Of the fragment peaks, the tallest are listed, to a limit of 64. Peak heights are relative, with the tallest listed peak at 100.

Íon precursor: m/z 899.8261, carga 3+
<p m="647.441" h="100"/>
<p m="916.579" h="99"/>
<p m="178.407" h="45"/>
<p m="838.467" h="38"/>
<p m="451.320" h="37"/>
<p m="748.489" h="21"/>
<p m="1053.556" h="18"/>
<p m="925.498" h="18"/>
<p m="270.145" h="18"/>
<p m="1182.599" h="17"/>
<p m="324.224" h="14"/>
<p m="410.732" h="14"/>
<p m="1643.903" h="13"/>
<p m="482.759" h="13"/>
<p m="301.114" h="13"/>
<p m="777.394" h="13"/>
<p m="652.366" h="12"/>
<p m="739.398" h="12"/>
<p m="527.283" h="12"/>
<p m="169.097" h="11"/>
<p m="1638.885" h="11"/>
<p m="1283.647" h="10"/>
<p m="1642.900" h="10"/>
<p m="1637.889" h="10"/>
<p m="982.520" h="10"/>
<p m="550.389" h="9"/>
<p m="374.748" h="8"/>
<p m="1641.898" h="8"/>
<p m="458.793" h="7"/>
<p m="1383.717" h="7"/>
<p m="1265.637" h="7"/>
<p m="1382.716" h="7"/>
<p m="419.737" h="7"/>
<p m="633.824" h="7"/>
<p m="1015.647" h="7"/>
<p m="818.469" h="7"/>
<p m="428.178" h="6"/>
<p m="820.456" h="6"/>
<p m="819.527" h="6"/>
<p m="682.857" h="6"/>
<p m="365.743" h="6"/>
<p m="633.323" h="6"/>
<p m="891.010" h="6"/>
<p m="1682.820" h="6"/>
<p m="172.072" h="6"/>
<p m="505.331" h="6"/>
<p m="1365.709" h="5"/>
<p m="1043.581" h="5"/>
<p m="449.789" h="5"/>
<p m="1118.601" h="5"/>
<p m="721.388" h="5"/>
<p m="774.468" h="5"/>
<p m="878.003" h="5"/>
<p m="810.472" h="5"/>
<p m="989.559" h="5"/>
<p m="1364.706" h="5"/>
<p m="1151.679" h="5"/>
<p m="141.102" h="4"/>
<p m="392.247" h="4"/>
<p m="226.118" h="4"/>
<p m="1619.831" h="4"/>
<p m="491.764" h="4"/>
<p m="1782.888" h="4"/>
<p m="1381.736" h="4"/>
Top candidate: [+304.2071]-SLM[+15.9949]SVSGAETVNGEVPATPVK[+304.2071] [firm]
Backbone bonds with an ion: 18 of 20
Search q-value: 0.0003
Protein: RELT-like protein 1 (RELL1, Q8IUW5)
Observed mass: 2696.456 Da
Order not shown by the fragments: N12-E14
What each peak is:
<p m="647.441" h="100"/> = y3
<p m="916.579" h="99"/> = y6
<p m="178.407" h="45"/> = unassigned
<p m="838.467" h="38"/> = b5
<p m="451.320" h="37"/> = y1
<p m="748.489" h="21"/> = y4
<p m="1053.556" h="18"/> = b8
<p m="925.498" h="18"/> = b6
<p m="270.145" h="18"/> = internal PAT
<p m="1182.599" h="17"/> = b9
<p m="324.224" h="14"/> = y3 2+
<p m="410.732" h="14"/> = unassigned
<p m="1643.903" h="13"/> = unassigned
<p m="482.759" h="13"/> = unassigned
<p m="301.114" h="13"/> = internal NGE
<p m="777.394" h="13"/> = unassigned
<p m="652.366" h="12"/> = b3
<p m="739.398" h="12"/> = b4
<p m="527.283" h="12"/> = unassigned
<p m="169.097" h="11"/> = internal PA
<p m="1638.885" h="11"/> = unassigned
<p m="1283.647" h="10"/> = b10
<p m="1642.900" h="10"/> = unassigned
<p m="1637.889" h="10"/> = unassigned
<p m="982.520" h="10"/> = b7
<p m="550.389" h="9"/> = y2
<p m="374.748" h="8"/> = y4 2+
<p m="1641.898" h="8"/> = unassigned
<p m="458.793" h="7"/> = y6 2+
<p m="1383.717" h="7"/> = b11 isotope
<p m="1265.637" h="7"/> = b10-H2O
<p m="1382.716" h="7"/> = b11
<p m="419.737" h="7"/> = unassigned
<p m="633.824" h="7"/> = unassigned
<p m="1015.647" h="7"/> = y7
<p m="818.469" h="7"/> = unassigned
<p m="428.178" h="6"/> = unassigned
<p m="820.456" h="6"/> = b5-H2O
<p m="819.527" h="6"/> = y5
<p m="682.857" h="6"/> = unassigned
<p m="365.743" h="6"/> = y4-H2O 2+
<p m="633.323" h="6"/> = unassigned
<p m="891.010" h="6"/> = unassigned
<p m="1682.820" h="6"/> = b14
<p m="172.072" h="6"/> = internal NG
<p m="505.331" h="6"/> = b2
<p m="1365.709" h="5"/> = b11-H2O isotope
<p m="1043.581" h="5"/> = unassigned
<p m="449.789" h="5"/> = y6-H2O 2+
<p m="1118.601" h="5"/> = b9-CH4SO
<p m="721.388" h="5"/> = b4-H2O
<p m="774.468" h="5"/> = b5-CH4SO
<p m="878.003" h="5"/> = unassigned
<p m="810.472" h="5"/> = a5
<p m="989.559" h="5"/> = b8-CH4SO
<p m="1364.706" h="5"/> = b11-H2O
<p m="1151.679" h="5"/> = unassigned
<p m="141.102" h="4"/> = internal PA-CO
<p m="392.247" h="4"/> = b1
<p m="226.118" h="4"/> = unassigned
<p m="1619.831" h="4"/> = unassigned
<p m="491.764" h="4"/> = unassigned
<p m="1782.888" h="4"/> = unassigned
<p m="1381.736" h="4"/> = unassigned

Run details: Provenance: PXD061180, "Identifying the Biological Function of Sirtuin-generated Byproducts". Source organism: Homo sapiens. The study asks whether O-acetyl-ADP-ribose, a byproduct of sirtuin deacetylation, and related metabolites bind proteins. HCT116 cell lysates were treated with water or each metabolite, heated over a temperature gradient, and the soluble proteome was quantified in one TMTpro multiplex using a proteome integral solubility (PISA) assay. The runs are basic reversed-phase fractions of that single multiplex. Sample details: strain: HCT116; material: cell lysate; extract: soluble fraction after 48-58 °C heat gradient; multiplexed treatments: water control, O-acetyl-ADP-ribose, ADP-ribose, nicotinamide, NAD, AMP (1 mM each). The digest was prepared with trypsin. Setup: Orbitrap Fusion Lumos, HCD.